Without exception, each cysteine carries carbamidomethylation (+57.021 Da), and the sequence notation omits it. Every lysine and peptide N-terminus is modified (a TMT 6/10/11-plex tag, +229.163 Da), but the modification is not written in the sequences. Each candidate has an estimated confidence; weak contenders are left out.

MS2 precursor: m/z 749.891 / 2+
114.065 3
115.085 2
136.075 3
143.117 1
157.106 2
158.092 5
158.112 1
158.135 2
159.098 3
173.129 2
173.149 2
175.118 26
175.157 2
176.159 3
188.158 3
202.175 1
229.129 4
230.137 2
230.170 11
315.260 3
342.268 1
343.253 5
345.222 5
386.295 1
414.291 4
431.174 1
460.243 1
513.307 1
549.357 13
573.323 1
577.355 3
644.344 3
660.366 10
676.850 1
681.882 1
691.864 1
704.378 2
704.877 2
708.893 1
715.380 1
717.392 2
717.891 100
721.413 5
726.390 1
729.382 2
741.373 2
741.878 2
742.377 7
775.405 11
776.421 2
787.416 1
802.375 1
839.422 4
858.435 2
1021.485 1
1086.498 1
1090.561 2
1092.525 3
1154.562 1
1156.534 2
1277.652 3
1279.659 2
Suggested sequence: IAYM[Oxidation]DSLDVAR
Probability correct: 99%
Next best: none found
Chemical formula: C62[13C]4H108N15[15N]O21S
Bond coverage: 8 of 10
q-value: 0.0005
Neutral mass: 1497.767 Da
Order taken from the database: S6-L7, V9-A10
Fragment annotation:
- 175.12: y1
- 345.22: y3
- 460.24: y4
- 660.37: y6
- 775.41: y7
- 1156.53: y10
- 343.25: b1
- 414.29: b2
- 577.36: b3
- 839.42: b5
- 1154.56: b8
- 158.09: y1-NH3
- 229.13: y2-NH3
- 858.44: y8-CH4SO
- 1092.53: y10-CH4SO
- 1090.56: b8-CH4SO
- 315.26: a1
- 386.30: a2
- 549.36: a3
- 717.89: p-CH4SO++
- 741.37: p-NH3++
- 431.17: int. DSLD
- 136.08: immonium Y
- 230.17: whole tag
- 741.88: p-NH3++ isotope

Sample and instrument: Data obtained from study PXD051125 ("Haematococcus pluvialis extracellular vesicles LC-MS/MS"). Conditions of this sample: organism: Haematococcus pluvialis; material: extracellular vesicles from culture medium; treatment: high light (350 µmol/m2/s) and sodium acetate (45 mM) stress; extract: exosome protein extraction kit, tryptic peptides; method: TMT labelling, HPLC fractionation, LC-MS/MS. Digestion protease: trypsin.